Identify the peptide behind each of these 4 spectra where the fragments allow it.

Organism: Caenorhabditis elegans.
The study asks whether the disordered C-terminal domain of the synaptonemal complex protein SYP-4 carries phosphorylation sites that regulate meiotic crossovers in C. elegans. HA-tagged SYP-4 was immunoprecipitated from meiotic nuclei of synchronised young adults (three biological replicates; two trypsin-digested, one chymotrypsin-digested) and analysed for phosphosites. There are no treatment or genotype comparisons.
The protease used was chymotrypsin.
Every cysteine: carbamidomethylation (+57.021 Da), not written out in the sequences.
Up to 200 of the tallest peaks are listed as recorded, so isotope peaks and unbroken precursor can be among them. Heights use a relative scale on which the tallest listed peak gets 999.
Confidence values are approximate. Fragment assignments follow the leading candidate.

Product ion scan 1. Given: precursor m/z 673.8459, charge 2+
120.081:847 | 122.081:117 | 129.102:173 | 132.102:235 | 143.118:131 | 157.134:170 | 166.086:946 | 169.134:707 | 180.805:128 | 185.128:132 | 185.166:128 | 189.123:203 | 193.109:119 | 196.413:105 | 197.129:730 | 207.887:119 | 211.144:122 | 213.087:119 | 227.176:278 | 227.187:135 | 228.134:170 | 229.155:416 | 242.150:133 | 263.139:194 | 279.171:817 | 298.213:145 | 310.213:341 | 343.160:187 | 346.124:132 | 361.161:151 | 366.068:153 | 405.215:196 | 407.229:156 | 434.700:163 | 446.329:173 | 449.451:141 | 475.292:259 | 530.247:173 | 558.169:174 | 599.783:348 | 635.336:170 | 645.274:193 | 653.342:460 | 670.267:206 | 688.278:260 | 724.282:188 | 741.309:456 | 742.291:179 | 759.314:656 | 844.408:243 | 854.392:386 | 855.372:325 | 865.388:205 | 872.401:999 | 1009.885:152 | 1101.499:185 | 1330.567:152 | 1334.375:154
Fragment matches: 166.086 y1 +F, 279.171 y2 +L, 475.292 y4 +PV, 185.128 b2 +LA, 530.247 b5 +SEE, 645.274 b6 +D, 759.314 b7 +N, 872.401 b8 +L, 741.309 b7-H2O, 742.291 b7-NH3, 854.392 b8-H2O, 855.372 b8-NH3, 157.134 a2, 844.408 a8, 169.134 PV-CO internal, 197.129 PV internal, 211.144 LP internal, 228.134 NL internal, 310.213 LPV internal, 343.160 DNL internal, 346.124 SEE internal, 120.081 immonium F
Best hit: LASEEDNLPVLF (99%)
Elemental formula: C61H95N13O21; Mass error: +0.5 ppm; From protein: V-type proton ATPase subunit D (vha-14, P34462); Measured neutral mass: 1345.677 Da; Order not shown by the fragments: L1-A2, S3-E5, P9-V10

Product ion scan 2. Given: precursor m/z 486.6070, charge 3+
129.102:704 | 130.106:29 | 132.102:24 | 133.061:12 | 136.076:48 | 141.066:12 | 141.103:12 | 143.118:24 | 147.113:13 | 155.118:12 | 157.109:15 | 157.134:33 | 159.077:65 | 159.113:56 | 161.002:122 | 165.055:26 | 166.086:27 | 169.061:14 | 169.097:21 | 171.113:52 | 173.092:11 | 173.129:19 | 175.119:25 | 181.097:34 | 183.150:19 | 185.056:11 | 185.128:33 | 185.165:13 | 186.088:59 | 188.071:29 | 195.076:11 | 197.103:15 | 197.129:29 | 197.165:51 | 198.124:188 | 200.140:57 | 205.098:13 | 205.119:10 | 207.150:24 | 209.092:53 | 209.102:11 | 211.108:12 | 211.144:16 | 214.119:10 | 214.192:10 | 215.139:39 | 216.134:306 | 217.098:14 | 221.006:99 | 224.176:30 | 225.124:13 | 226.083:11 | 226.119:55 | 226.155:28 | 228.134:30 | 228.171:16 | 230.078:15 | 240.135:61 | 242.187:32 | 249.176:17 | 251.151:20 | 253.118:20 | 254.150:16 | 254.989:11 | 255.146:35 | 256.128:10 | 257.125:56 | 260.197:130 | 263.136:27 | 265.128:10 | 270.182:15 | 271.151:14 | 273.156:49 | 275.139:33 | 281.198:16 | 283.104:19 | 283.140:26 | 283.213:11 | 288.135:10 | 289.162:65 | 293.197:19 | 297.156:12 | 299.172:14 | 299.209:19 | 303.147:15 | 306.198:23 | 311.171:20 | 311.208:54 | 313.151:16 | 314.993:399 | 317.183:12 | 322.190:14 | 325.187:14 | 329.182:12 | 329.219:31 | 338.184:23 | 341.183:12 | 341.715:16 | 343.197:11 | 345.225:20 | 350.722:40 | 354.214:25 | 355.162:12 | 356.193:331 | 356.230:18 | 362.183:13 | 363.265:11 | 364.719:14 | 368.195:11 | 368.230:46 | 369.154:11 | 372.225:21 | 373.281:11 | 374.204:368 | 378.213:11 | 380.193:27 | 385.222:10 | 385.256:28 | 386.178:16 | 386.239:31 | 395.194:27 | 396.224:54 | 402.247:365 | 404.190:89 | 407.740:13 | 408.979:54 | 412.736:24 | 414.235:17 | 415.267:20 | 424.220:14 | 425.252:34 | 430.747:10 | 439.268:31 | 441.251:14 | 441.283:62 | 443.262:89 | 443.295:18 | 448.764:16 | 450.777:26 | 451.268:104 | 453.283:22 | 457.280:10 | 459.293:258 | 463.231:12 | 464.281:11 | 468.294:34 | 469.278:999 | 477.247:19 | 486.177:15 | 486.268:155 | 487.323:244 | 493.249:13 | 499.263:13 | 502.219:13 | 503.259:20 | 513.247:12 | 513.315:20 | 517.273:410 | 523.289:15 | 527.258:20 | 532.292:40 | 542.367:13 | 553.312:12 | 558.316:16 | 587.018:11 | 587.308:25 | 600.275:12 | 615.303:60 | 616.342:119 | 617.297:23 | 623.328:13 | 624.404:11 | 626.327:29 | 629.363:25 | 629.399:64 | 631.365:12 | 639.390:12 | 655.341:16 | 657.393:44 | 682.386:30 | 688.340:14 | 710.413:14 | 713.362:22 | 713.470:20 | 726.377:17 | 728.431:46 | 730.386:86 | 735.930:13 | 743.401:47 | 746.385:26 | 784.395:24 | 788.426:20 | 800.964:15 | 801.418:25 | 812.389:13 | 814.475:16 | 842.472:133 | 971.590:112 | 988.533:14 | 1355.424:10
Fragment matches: 132.102 y1 +L, 345.225 y3 +GR, 402.247 y4 +G, 517.273 y5 +D, 616.342 y6 +V, 730.386 y7 +N, 801.418 y8 +A, 372.225 b3 +DKK, 657.393 b6 +VSV, 728.431 b7 +A, 364.719 b7²⁺, 842.472 b8 +N, 385.222 y4-NH3, 499.263 y5-H2O, 713.362 y7-NH3, 784.395 y8-NH3, 226.119 b2-H2O, 354.214 b3-H2O, 453.283 b4-H2O, 271.151 b5-NH3²⁺, 639.390 b6-H2O, 412.736 b8-H2O²⁺, 655.341 b13-NH3²⁺, 216.134 a2, 629.399 a6, 814.475 a8, 230.078 DGG internal, 386.178 DGGR internal, 443.295 KKVS internal
Best hit: DKKVSVANVDGGRL (99%)
Elemental formula: C61H108N20O21; Mass error: -0.4 ppm; From protein: WD_REPEATS_REGION domain-containing protein (thoc-3, P91867); Measured neutral mass: 1456.799 Da; Order not shown by the fragments: D1-K3, V4-V6, G12-R13

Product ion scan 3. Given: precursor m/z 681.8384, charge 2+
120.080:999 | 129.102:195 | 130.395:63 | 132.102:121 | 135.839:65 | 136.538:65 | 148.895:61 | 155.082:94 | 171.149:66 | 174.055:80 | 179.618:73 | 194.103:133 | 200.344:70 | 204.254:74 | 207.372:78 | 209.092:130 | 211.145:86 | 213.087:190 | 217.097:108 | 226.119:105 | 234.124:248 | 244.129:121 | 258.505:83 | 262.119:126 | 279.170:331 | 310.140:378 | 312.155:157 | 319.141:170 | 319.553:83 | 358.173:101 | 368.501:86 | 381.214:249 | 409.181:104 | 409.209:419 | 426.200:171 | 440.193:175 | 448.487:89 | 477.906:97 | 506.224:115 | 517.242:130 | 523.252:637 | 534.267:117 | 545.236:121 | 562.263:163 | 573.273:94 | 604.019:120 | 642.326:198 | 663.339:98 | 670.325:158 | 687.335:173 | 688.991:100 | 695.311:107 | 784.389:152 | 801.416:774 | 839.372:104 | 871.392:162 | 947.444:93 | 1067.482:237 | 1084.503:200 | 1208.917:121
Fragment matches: 132.102 y1 +L, 279.170 y2 +F, 801.416 y7, 244.129 b2 +DK, 358.173 b3 +N, 562.263 b5 +GF, 871.392 b8 +PPD, 1084.503 b10 +VN, 687.335 y6-NH3, 784.389 y7-NH3, 226.119 b2-H2O, 545.236 b5-NH3, 1067.482 b10-NH3, 534.267 a5, 310.140 PPD internal, 312.155 PDV internal, 319.141 NGF internal, 409.209 PPDV internal, 426.200 PDVN internal, 523.252 PPDVN internal, 120.080 immonium F
Best hit: DKNGFPPDVNFL (98%)
Elemental formula: C63H91N15O19; Mass error: +0.5 ppm; Measured neutral mass: 1361.662 Da; Order not shown by the fragments: D1-K2, G4-F5, P6-D8, V9-N10

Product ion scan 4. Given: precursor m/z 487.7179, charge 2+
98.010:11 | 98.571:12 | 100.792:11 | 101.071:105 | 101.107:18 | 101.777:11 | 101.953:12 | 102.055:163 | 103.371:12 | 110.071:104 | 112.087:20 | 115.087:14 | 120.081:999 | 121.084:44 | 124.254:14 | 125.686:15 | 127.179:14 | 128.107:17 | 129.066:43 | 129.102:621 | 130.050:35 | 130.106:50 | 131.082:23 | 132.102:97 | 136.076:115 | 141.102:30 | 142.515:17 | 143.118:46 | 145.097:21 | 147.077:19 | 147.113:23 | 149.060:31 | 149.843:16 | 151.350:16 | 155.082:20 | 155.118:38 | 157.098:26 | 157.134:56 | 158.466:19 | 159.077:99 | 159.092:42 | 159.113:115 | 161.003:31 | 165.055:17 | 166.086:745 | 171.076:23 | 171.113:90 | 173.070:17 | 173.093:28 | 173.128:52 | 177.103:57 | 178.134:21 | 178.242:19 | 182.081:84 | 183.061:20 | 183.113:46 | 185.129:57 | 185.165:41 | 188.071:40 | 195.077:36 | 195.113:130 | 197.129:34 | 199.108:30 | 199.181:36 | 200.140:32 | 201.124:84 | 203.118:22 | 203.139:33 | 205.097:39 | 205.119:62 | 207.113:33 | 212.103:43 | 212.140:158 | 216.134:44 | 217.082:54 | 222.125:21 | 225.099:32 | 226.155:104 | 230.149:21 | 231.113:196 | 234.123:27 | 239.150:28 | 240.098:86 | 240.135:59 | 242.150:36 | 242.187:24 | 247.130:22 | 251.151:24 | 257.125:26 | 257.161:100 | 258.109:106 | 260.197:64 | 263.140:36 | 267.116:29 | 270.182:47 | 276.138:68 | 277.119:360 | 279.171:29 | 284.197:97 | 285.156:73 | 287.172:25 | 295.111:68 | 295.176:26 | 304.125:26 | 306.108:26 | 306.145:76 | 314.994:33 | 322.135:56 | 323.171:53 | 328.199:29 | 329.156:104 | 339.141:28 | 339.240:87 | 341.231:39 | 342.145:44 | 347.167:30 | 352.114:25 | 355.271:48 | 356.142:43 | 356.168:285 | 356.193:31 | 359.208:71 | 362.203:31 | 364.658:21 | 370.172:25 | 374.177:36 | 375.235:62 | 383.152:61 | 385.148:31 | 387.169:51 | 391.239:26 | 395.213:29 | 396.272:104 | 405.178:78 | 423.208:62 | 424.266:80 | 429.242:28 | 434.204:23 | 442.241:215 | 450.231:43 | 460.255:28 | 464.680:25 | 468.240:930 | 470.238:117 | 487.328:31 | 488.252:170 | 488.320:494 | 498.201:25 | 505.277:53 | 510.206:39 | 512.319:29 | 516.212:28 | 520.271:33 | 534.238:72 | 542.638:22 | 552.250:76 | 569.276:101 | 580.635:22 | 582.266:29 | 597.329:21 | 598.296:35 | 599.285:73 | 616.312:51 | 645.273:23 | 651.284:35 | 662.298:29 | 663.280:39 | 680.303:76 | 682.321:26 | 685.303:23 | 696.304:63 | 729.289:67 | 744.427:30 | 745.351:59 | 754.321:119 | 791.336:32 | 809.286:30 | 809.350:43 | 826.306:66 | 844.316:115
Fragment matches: 166.086 y1 +F, 276.138 b2 +KM[+15.9949], 423.208 b3 +F, 552.250 b4 +E, 680.303 b5 +Q, 809.350 b6 +E, 405.178 b6²⁺, 277.119 y2-H2O, 212.140 b2-CH4SO, 359.208 b3-CH4SO, 488.252 b4-CH4SO, 534.238 b4-H2O, 616.312 b5-CH4SO, 662.298 b5-H2O, 663.280 b5-NH3, 745.351 b6-CH4SO, 791.336 b6-H2O, 101.107 a1, 395.213 a3, 101.071 immonium Q, 102.055 immonium E, 120.081 immonium F, 121.084 immonium F+i
Best hit: KM[+15.9949]FEQEF (75%)
Measured neutral mass: 973.421 Da